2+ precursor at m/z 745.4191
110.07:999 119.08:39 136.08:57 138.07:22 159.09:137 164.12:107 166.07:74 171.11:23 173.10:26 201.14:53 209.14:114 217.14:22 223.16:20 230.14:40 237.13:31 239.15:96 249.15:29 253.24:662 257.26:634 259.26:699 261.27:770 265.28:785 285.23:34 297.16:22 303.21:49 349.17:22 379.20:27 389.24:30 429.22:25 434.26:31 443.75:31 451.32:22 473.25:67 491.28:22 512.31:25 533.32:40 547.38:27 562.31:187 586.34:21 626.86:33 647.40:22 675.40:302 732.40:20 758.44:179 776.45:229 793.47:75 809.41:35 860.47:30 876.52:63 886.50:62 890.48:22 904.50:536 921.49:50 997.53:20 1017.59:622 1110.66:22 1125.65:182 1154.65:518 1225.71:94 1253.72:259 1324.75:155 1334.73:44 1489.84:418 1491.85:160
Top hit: [TMTpro]-EGALTQLHVAF
Probability: 99%
Next best: none found
Mods: a TMTpro tag on the N-terminus
Chemical formula: C62[13C]7H109N15[15N]2O19
Calculated mass: 1488.8261 Da
Precursor error: -1.7 ppm
Matched intensity: 46%
Backbone bonds with an ion: 10 of 10
Neutral mass: 1488.824 Da
What each peak is:
110.07 999 immonium H
119.08 39 unassigned
136.08 57 unassigned
138.07 22 unassigned
159.09 137 unassigned
164.12 107 unassigned
166.07 74 unassigned
171.11 23 int(VA)
173.10 26 unassigned
201.14 53 unassigned
209.14 114 unassigned
217.14 22 unassigned
223.16 20 unassigned
230.14 40 unassigned
237.13 31 int(HV)
239.15 96 unassigned
249.15 29 unassigned
253.24 662 unassigned
257.26 634 unassigned
259.26 699 unassigned
261.27 770 unassigned
265.28 785 unassigned
285.23 34 unassigned
297.16 22 unassigned
303.21 49 unassigned
349.17 22 unassigned
379.20 27 int(QLH)
389.24 30 unassigned
429.22 25 unassigned
434.26 31 b1+
443.75 31 unassigned
451.32 22 unassigned
473.25 67 y4+
491.28 22 b2+
512.31 25 unassigned
533.32 40 unassigned
547.38 27 unassigned
562.31 187 b3+
586.34 21 unassigned
626.86 33 unassigned
647.40 22 unassigned
675.40 302 b4+
732.40 20 unassigned
758.44 179 b5-H2O+
776.45 229 b5+
793.47 75 unassigned
809.41 35 unassigned
860.47 30 unassigned
876.52 63 unassigned
886.50 62 b6-H2O+
890.48 22 unassigned
904.50 536 b6+
921.49 50 unassigned
997.53 20 unassigned
1017.59 622 b7+
1110.66 22 unassigned
1125.65 182 unassigned
1154.65 518 b8+
1225.71 94 a9+
1253.72 259 b9+
1324.75 155 b10+
1334.73 44 unassigned
1489.84 418 prec+
1491.85 160 unassigned

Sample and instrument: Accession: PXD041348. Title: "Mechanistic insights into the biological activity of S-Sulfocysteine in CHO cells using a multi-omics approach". Derived from Cricetulus griseus. Experimental condition: run type: fraction series; strain: CHO-K1 GS; material: cells; extract: tryptic peptides, high pH reversed-phase fraction; fraction: fraction 3. The protease here was trypsin. Instrument for these spectra: timsTOF Pro.